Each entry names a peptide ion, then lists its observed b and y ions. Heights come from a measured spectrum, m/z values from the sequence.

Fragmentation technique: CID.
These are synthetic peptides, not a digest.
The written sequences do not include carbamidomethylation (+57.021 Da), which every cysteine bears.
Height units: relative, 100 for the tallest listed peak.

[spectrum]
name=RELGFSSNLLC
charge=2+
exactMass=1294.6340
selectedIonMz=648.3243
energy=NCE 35
M/Z	Relative intensity	ion
286.151	3	b2
292.133	27	y2
399.235	5	b3
405.217	3	y3
456.257	3	b4
502.762	28	b9²⁺
519.260	4	y4
559.304	41	b10²⁺
603.325	30	b5
606.292	7	y5
690.357	8	b6
693.324	15	y6
777.389	4	b7
840.392	3	y7
891.432	8	b8
897.413	4	y8
1004.516	52	b9
1010.498	3	y9
1117.600	100	b10

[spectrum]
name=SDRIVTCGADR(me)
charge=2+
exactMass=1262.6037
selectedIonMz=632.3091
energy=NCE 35
M/Z	Relative intensity	ion
189.135	9	y1
304.162	1	y2
347.153	1	y6²⁺
359.167	6	b3
432.220	2	y4
472.251	5	b4
531.280	100	y9²⁺
571.320	5	b5
592.251	8	y5
672.367	3	b6
693.298	14	y6
792.367	13	y7
832.398	2	b7
889.420	2	b8
905.451	14	y8
960.457	4	b9
1075.484	42	b10

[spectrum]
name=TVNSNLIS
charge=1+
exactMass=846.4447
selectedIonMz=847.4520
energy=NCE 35
M/Z	Relative intensity	ion
315.166	5	b3
332.218	1	y3
446.261	4	y4
516.241	7	b5
533.293	4	y5
629.325	64	b6
647.336	18	y6
742.409	100	b7

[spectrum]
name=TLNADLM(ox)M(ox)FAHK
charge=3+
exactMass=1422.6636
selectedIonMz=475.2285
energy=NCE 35
M/Z	Relative intensity	ion
215.139	7	b2
455.220	1	y7²⁺
512.733	1	y8²⁺
548.252	6	y9²⁺
605.273	100	y10²⁺
661.815	3	y11²⁺

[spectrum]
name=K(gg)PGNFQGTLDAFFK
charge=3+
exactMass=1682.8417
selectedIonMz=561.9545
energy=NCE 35
M/Z	Relative intensity	ion
199.113	2	b3²⁺
256.135	1	b4²⁺
256.647	2	y4²⁺
294.181	10	y2
314.160	2	y5²⁺
329.669	13	b5²⁺
340.198	11	b2
370.703	14	y6²⁺
393.698	83	b6²⁺
397.219	2	b3
421.226	18	y7²⁺
422.209	15	b7²⁺
441.250	52	y3
449.737	23	y8²⁺
472.733	23	b8²⁺
511.262	35	b4
512.287	45	y4
513.766	26	y9²⁺
529.275	51	b9²⁺
586.788	22	b10²⁺
622.307	14	b11²⁺
627.314	71	y5
644.322	3	y11²⁺
658.331	37	b5
672.833	10	y12²⁺
695.841	10	b12²⁺
721.359	8	y13²⁺
740.398	52	y6
769.375	34	b13²⁺
786.389	27	b6
841.445	20	y7
843.411	6	b7
898.467	100	y8
944.458	1	b8
1026.526	4	y9

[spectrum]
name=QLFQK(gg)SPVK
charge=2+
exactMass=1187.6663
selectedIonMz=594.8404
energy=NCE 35
M/Z	Relative intensity	ion
242.150	29	b2
246.181	5	y2
336.706	2	y5²⁺
343.234	42	y3
389.218	43	b3
400.735	25	y6²⁺
423.727	16	b6²⁺
430.266	100	y4
472.253	17	b7²⁺
474.269	68	y7²⁺
517.277	29	b4
521.788	29	b8²⁺
530.811	41	y8²⁺
672.404	63	y5
759.415	29	b5
800.462	63	y6
846.447	45	b6
943.500	11	b7
947.531	35	y7
1042.568	33	b8
1060.615	5	y8

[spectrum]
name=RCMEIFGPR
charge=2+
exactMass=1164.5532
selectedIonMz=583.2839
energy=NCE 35
M/Z	Relative intensity	ion
175.119	26	y1
272.172	22	y2
295.176	4	y5²⁺
317.139	4	b2
329.193	13	y3
345.657	4	b5²⁺
447.702	4	b7²⁺
448.180	13	b3
476.262	22	y4
496.228	13	b8²⁺
505.233	9	y8²⁺
577.222	83	b4
589.346	78	y5
690.306	57	b5
718.388	26	y6
837.375	100	b6
849.429	48	y7
894.396	78	b7
991.449	22	b8
1009.459	91	y8

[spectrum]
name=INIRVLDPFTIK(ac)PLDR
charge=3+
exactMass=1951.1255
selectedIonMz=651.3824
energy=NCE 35
M/Z	Relative intensity	ion
250.645	3	y4²⁺
290.146	1	y2
335.698	8	y5²⁺
341.218	1	b3
392.240	11	y6²⁺
412.753	1	b7²⁺
442.764	24	y7²⁺
461.279	2	b8²⁺
500.283	91	y4
534.814	16	b9²⁺
564.824	25	y9²⁺
585.338	16	b10²⁺
596.388	1	b5
622.338	12	y10²⁺
641.880	16	b11²⁺
670.388	43	y5
709.472	8	b6
726.932	100	b12²⁺
728.414	14	y12²⁺
775.459	1	b13²⁺
783.472	17	y6
806.464	2	y13²⁺
824.499	35	b7
832.001	2	b14²⁺
863.007	1	y14²⁺
884.520	15	y7
921.552	1	b8
1068.620	12	b9
1169.668	5	b10
1282.752	2	b11

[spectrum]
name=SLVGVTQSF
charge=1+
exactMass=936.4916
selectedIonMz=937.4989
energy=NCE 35
M/Z	Relative intensity	ion
300.192	3	b3
357.213	8	b4
381.177	4	y3
456.282	25	b5
482.225	26	y4
557.329	20	b6
581.293	4	y5
638.314	32	y6
685.388	42	b7
737.383	55	y7
772.420	100	b8

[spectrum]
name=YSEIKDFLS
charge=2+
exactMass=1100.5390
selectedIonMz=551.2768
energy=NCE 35
M/Z	Relative intensity	ion
219.134	11	y2
251.103	42	b2
380.145	26	b3
442.213	11	b7²⁺
469.745	32	y8²⁺
481.229	16	y4
493.229	63	b4
498.755	100	b8²⁺
609.324	53	y5
621.324	11	b5
722.408	47	y6
736.351	11	b6
851.451	89	y7
883.420	63	b7
938.483	21	y8
996.504	100	b8

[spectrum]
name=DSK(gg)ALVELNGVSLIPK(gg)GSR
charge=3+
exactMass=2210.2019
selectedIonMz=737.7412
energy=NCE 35
M/Z	Relative intensity	ion
258.624	1	b4²⁺
262.151	3	y2
319.172	2	y3
329.685	18	y5²⁺
386.227	6	y6²⁺
429.222	2	b7²⁺
442.769	2	y7²⁺
445.204	5	b3
485.764	4	b8²⁺
486.285	5	y8²⁺
516.241	7	b4
535.819	1	y9²⁺
542.785	2	b9²⁺
561.310	15	y4
564.330	5	y10²⁺
571.296	6	b10²⁺
620.830	5	b11²⁺
621.352	7	y11²⁺
629.325	11	b5
658.363	100	y5
664.346	10	b12²⁺
677.894	5	y12²⁺
720.888	11	b13²⁺
728.394	18	b6
742.415	1	y13²⁺
771.447	21	y6
777.430	10	b14²⁺
791.949	17	y14²⁺
825.957	2	b15²⁺
848.491	9	y15²⁺
857.436	9	b7
884.531	29	y7
947.026	4	b16²⁺
970.520	9	b8
971.563	27	y8
975.536	2	b17²⁺
1005.079	3	y17²⁺
1019.052	2	b18²⁺
1048.595	1	y18²⁺
1070.632	1	y9
1084.563	3	b9
1127.653	2	y10
1141.585	3	b10
1240.653	4	b11
1241.696	3	y11
1327.685	2	b12
1440.769	2	b13
1553.853	3	b14

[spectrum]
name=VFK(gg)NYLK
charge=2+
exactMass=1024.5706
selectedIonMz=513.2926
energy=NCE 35
M/Z	Relative intensity	ion
147.113	4	y1
247.144	16	b2
260.197	10	y2
390.224	10	y5²⁺
423.260	7	y3
463.758	49	y6²⁺
489.282	21	b3
537.303	30	y4
603.325	2	b4
766.388	8	b5
779.441	100	y5
879.472	30	b6
926.509	12	y6

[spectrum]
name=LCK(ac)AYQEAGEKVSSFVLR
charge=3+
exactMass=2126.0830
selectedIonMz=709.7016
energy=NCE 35
M/Z	Relative intensity	ion
274.122	5	b2
339.668	2	b5²⁺
444.228	8	b3
468.218	3	b7²⁺
515.265	4	b4
534.340	2	y4
561.319	3	y10²⁺
596.769	8	b10²⁺
621.372	4	y5
660.816	8	b11²⁺
678.328	6	b5
725.388	5	y13²⁺
753.867	1	b13²⁺
807.472	38	y7
842.439	56	y15²⁺
920.451	2	b16²⁺
927.491	100	y16²⁺
935.429	4	b7
1006.466	2	b8
1007.507	7	y17²⁺
1063.488	1	b9
1121.631	1	y10
1192.668	4	y11